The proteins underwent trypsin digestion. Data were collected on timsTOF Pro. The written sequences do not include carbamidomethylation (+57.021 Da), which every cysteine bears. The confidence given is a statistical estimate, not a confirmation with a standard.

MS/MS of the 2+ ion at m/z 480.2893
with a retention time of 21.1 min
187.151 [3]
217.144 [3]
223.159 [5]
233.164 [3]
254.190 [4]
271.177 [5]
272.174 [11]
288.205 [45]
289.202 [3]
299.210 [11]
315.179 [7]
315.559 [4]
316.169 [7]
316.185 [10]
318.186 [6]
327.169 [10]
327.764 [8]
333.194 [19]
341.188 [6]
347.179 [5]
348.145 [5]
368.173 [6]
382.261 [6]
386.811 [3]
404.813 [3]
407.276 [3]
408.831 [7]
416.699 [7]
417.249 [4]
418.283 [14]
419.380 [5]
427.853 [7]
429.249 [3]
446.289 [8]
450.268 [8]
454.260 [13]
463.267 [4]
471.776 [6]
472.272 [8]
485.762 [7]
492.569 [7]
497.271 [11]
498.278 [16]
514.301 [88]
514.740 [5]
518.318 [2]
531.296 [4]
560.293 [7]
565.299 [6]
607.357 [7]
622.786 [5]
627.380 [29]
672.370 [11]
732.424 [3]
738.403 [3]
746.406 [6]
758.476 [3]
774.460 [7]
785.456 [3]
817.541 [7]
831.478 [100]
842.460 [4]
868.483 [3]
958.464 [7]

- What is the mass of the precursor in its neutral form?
  M = (m/z − 1.00728) × 2 = 958.564 Da.

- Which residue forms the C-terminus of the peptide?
  Arginine [R].

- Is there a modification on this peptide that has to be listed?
  None.

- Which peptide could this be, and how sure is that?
  KGFIPEIR [99%]

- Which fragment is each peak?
  m/z 288.205: y2
m/z 417.249: y3
m/z 514.301: y4
m/z 627.380: y5
m/z 774.460: y6
m/z 831.478: y7
m/z 333.194: b3
m/z 672.370: b6
m/z 785.456: b7
m/z 271.177: y2-NH3
m/z 497.271: y4-NH3
m/z 315.179: b3-H2O
m/z 316.169: b3-NH3
m/z 429.249: b4-NH3
m/z 471.776: parent-NH3++

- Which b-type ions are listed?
  b3, b6 and b7.